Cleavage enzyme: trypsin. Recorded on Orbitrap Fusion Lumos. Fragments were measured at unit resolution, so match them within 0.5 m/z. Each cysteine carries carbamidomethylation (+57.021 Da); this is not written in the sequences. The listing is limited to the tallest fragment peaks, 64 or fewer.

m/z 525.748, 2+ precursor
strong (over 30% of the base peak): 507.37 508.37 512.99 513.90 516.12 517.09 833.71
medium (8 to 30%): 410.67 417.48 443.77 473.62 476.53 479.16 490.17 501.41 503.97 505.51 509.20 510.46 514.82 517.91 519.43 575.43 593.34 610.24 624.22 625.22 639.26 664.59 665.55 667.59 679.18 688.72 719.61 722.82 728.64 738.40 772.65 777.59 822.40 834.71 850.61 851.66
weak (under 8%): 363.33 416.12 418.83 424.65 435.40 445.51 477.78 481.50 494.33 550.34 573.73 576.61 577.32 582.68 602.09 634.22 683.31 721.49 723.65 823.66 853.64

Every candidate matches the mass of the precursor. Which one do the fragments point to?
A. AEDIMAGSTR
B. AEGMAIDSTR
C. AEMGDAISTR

C

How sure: probable, 95%
Assignments: 363.33 is y3, 476.53 is y4, 719.61 is y7, 850.61 is y8, 575.43 is b6, 517.09 is precursor-H2O^2